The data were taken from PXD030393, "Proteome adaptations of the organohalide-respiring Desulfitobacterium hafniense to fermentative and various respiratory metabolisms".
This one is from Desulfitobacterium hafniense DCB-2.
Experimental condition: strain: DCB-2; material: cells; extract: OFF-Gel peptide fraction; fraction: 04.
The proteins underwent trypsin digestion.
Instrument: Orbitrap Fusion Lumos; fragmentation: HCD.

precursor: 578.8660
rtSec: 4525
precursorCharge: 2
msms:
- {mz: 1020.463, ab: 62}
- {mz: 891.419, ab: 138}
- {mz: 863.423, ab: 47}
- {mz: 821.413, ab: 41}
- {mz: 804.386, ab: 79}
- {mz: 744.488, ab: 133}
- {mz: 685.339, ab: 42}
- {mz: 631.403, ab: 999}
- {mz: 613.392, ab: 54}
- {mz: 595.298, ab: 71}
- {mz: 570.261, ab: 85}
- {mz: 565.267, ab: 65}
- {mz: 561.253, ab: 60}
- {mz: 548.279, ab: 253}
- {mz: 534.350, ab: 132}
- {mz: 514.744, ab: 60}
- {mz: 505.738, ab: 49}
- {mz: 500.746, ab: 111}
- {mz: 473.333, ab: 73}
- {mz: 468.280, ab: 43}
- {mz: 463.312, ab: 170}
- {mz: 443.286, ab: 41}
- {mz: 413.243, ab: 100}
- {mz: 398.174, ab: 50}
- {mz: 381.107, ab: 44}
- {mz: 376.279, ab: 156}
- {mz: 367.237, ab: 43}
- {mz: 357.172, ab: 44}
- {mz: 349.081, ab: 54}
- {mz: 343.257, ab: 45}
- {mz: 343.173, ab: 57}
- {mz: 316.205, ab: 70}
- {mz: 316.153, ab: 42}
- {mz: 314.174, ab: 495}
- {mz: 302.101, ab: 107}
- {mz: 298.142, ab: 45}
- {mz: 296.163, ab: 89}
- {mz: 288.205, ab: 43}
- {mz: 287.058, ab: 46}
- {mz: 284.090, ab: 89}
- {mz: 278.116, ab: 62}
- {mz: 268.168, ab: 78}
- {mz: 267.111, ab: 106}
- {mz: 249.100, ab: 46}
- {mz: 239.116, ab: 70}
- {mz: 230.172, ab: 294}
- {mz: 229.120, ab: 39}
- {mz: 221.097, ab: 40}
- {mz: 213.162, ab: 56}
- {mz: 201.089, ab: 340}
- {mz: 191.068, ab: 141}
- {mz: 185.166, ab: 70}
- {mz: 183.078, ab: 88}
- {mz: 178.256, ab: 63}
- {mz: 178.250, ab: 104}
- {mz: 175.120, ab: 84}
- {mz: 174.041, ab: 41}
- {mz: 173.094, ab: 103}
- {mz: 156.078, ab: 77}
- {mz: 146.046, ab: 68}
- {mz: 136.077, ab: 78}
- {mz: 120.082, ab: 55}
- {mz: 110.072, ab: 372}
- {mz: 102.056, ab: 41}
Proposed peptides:
- EAIVIPASK[TMT6plex], 99%
Molecular formula: C50[13C]4H94N11[15N]O15
Calculated mass: 1155.7066 Da
Intensity explained: 49%
Backbone bonds with an ion: 7 of 8
Organism: Desulfitobacterium hafniense
Peak assignments:
ion	m/z
a1	102.06
a2	173.09
b2-H2O	183.08
internal IV-CO	185.17
b2	201.09
internal IV	213.16
whole tag	230.17
b3-H2O	296.16
b3	314.17
y4²⁺	316.21
y1	376.28
b4	413.24
y2	463.31
y3	534.35
y4-H2O	613.39
y4	631.40
y5	744.49